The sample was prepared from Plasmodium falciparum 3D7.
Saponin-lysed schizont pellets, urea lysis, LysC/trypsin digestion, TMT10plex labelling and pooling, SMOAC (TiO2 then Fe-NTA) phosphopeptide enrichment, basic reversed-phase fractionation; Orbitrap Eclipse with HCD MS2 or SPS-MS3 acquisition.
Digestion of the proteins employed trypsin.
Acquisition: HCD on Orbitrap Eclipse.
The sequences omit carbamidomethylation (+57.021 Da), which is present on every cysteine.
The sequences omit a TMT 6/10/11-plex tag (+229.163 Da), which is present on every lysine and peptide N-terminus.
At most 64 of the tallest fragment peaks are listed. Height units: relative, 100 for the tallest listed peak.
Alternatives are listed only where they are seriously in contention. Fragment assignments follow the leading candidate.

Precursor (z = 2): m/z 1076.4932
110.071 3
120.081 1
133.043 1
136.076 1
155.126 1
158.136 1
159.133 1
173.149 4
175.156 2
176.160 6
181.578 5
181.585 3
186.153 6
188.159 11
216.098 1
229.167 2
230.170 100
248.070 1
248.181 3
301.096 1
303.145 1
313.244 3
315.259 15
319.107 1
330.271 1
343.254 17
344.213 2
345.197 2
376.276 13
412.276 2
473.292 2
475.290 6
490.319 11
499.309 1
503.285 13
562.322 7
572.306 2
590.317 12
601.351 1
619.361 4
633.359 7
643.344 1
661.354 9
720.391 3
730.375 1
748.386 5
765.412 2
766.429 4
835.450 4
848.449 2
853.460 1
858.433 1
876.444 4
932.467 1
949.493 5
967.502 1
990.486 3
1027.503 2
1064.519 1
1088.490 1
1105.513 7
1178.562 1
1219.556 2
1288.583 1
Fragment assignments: 376.276 y1, 490.319 y2, 619.361 y3, 766.429 y4, 343.254 b1, 503.285 b2, 590.317 b3, 661.354 b4, 748.386 b5, 876.444 b6, 990.486 b7, 1105.513 b8, 1219.556 b9, 473.292 y2-NH3, 601.351 y3-H2O, 835.450 y5-H3PO4, 949.493 y6-H3PO4, 1064.519 y7-H3PO4, 1178.562 y8-H3PO4, 572.306 b3-H2O, 643.344 b4-H2O, 730.375 b5-H2O, 858.433 b6-H2O, 1088.490 b8-NH3, 1288.583 b10-H3PO4, 315.259 a1, 475.290 a2, 562.322 a3, 633.359 a4, 720.391 a5, 848.449 a6, 1027.503 precursor-H3PO4++, 216.098 int(SQ), 248.070 int(CS), 301.096 int(CSA-H2O), 319.107 int(CSA), 120.081 immonium F, 133.043 immonium C(cam), 230.170 intact tag
Candidate: LCSASQNDNS(ph)FENK
Confidence: 0.99
PTMs: phosphorylation on S10; Formula: C80[13C]8H141N22[15N]2O34PS; Intensity explained: 80%; Backbone bonds with an ion: 13 of 13; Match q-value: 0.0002; Protein: Phosphoglycerate mutase, putative (PF3D7_0310300, C0H469); Residues: 465-478; Protein's organism: Plasmodium falciparum; Order not shown by the fragments: none